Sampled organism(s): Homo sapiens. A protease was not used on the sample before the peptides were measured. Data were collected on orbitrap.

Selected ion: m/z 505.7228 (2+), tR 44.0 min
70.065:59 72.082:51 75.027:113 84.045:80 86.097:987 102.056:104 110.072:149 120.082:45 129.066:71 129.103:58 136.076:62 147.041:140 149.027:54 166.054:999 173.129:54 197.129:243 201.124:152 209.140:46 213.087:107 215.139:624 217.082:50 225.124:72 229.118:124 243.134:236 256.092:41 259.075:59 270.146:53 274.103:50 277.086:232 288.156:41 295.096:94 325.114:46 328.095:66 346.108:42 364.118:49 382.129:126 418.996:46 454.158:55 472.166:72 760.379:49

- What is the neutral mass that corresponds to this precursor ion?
  Taking the proton mass 1.00728 off the m/z and then multiplying by 2 gives 1009.431 Da.

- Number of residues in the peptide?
  9 residues long.

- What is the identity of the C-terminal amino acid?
  Residue: methionine (M).

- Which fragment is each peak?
  166.054 → y1
295.096 → y2
382.129 → y3
243.134 → b2
277.086 → y2-H2O
364.118 → y3-H2O
225.124 → b2-H2O
102.056 → a1
215.139 → a2
201.124 → internal-ID-CO
217.082 → internal-SE
229.118 → internal-ID
256.092 → internal-DGT-H2O
274.103 → internal-DGT
84.045 → Imm-E-H2O
86.097 → Imm-L/I

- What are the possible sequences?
  EIIDGTSEM[+15.9949] (99%)